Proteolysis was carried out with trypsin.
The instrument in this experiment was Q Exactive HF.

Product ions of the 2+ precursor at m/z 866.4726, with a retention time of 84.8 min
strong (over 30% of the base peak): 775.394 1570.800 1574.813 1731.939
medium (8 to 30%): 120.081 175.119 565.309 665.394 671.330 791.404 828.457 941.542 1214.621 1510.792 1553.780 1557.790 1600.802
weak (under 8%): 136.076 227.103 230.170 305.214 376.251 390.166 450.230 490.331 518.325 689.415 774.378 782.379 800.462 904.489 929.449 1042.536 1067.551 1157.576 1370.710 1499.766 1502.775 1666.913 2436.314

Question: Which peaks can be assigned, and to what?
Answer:
ion	m/z
y1	175.119
y4	565.309
y6	791.404
y7	904.489
y8	1067.551
y9	1214.621
y11	1370.710
b3	518.325
b4	665.394
b5	828.457
b6	941.542
y6-17	774.378
a3	490.331
a5	800.462
precursor	1731.939
int. PEY	390.166
immonium F	120.081
immonium Y	136.076
whole tag	305.214

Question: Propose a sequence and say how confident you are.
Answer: [TMTpro]-GGVFYIPEYLNR (99%)

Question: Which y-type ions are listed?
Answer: y1, y4, y6, y7, y8, y9 and y11.

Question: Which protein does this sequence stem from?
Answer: 5'-AMP-activated protein kinase catalytic subunit alpha-2 (Prkaa2, Q09137), residues 228 to 239.

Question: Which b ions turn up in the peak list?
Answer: b3, b4, b5 and b6.